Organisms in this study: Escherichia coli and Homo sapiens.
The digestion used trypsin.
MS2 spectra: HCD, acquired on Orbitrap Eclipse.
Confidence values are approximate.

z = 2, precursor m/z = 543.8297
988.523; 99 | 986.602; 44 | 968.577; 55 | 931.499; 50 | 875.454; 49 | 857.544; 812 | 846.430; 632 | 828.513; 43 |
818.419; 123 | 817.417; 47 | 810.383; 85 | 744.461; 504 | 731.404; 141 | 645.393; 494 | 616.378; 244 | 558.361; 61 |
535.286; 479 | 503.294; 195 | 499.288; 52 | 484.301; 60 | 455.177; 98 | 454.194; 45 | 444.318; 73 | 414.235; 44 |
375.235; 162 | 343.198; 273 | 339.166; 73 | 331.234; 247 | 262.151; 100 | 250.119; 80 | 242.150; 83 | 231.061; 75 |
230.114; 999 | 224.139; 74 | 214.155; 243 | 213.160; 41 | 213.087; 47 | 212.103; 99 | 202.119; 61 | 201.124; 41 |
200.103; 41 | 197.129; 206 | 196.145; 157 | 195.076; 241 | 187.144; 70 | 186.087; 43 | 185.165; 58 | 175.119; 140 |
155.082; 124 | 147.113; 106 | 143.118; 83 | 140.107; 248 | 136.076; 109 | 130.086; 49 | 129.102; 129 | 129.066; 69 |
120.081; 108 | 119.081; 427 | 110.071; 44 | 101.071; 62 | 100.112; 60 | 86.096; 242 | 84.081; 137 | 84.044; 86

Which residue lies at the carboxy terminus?
K, lysine.

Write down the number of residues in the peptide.
Length: 9 residues.

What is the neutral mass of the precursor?
Taking the proton mass 1.00728 off the m/z and then multiplying by 2 gives 1085.645 Da.

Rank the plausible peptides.
TQLVSNLK(prop)K (90%)

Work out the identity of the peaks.
ion	m/z
imm. Q-NH3	84.044
imm. K-NH3	84.081
imm. L/I	86.096
imm. Q	101.071
y1-H2O	129.102
y1-NH3	130.086
y1	147.113
internal LV-CO	185.165
a2	202.119
b2-H2O	212.103
b2-NH3	213.087
internal LV	213.160
internal QL-CO	214.155
b2	230.114
internal QL	242.150
y2	331.234
b3	343.198
internal LVSN	414.235
y3	444.318
y8-H2O^2	484.301
internal SNLK(prop)	499.288
y4	558.361
y5	645.393
y6	744.461
y7	857.544
y8-NH3	968.577

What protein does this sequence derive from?
Aspartate aminotransferase, mitochondrial (GOT2, P00505, Homo sapiens), residues 356 to 364.

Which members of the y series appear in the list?
y1, y2, y3, y4, y5, y6 and y7.